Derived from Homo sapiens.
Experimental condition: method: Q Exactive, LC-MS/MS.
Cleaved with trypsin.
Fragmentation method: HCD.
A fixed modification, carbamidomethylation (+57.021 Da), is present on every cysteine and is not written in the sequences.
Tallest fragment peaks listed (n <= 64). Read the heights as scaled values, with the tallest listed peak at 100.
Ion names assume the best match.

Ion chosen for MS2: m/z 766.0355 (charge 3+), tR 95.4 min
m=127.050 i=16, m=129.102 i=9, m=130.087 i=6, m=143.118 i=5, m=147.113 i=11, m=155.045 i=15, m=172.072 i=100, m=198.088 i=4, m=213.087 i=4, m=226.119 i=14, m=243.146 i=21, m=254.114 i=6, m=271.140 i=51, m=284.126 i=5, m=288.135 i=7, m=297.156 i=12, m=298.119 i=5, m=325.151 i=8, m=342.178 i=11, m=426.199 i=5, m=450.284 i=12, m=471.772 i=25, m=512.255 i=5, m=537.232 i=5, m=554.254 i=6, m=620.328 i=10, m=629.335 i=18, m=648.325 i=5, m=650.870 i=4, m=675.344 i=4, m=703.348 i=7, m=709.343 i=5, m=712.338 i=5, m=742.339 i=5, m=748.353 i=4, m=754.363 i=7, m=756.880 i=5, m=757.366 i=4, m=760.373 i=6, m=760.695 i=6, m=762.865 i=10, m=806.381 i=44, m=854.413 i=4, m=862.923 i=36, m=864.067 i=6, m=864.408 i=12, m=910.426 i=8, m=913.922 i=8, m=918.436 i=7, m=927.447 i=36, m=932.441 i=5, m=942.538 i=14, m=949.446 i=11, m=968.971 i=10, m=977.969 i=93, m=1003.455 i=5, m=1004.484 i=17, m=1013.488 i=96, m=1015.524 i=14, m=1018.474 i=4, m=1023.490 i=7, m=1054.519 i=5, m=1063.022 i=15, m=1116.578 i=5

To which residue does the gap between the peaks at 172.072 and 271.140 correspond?
gap=99.068; residue=valine (V); residue mass=99.068

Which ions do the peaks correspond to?
147.11	y1 +K
450.28	y3 +RF
910.43	y7
512.26	y8^2 +L
712.34	y11^2 +ERD
762.87	y12^2 +T
806.38	y13^2 +S
862.92	y14^2 +I
927.45	y15^2 +E
977.97	y16^2 +T
1013.49	y17^2 +A
1063.02	y18^2 +V
172.07	b2 +GN
271.14	b3 +V
342.18	b4 +A
129.10	y1-H2O
130.09	y1-NH3
854.41	y14-NH3^2
918.44	y15-H2O^2
968.97	y16-H2O^2
1004.48	y17-H2O^2
155.05	b2-NH3
254.11	b3-NH3
325.15	b4-NH3
426.20	b5-NH3
554.25	b6-H2O
243.15	a3

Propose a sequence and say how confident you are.
1. GNVATEISTERDLGQCDRFK, 99%

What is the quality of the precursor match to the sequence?
From the calculated m/z, 766.0377, an error of -2.9 ppm follows.

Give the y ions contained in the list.
y1, y3, y7, y8, y11, y12, y13, y14, y15, y16, y17 and y18.

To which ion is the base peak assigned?
m/z: 172.072 | Ion: b2 | Description: the first 2 residues (GN), charge 1+